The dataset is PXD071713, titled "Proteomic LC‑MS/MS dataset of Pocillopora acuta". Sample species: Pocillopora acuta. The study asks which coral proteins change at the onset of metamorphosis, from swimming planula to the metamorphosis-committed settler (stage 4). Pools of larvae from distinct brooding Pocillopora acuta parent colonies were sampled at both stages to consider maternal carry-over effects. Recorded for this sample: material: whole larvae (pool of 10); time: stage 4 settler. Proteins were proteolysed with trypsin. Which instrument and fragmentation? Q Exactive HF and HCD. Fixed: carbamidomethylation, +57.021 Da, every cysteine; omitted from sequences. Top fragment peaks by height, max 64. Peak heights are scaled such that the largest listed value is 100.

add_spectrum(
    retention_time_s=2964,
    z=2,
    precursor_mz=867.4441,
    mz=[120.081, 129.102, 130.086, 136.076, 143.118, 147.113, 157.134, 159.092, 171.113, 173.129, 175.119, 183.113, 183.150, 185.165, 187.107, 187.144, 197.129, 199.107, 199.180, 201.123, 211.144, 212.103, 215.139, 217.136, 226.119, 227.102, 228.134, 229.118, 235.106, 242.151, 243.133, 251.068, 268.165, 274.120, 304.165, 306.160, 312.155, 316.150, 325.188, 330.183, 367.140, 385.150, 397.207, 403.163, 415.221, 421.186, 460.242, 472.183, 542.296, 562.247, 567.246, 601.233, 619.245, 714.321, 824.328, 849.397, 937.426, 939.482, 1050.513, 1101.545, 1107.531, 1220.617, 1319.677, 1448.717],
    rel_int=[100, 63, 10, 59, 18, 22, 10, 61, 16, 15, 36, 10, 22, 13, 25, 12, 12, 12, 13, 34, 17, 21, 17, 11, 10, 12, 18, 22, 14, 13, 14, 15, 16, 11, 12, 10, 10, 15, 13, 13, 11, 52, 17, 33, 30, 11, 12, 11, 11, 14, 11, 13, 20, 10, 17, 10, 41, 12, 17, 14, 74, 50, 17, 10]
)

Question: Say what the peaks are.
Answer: [(175.12, "y1"), (304.17, "y2"), (562.25, "y4"), (824.33, "y6"), (937.43, "y7"), (1050.51, "y8"), (1107.53, "y9"), (1220.62, "y10"), (1319.68, "y11"), (1448.72, "y12"), (187.11, "b2"), (415.22, "b4"), (268.17, "b3-H2O"), (397.21, "b4-H2O"), (316.15, "int SVE"), (120.08, "immonium F")]

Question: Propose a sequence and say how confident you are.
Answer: VSVEVLGIIFDEEER
Match probability: 0.90
Alternative assignments: none in contention

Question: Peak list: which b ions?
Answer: b2 and b4.

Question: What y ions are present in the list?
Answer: y1, y2, y4, y6, y7, y8, y9, y10, y11 and y12.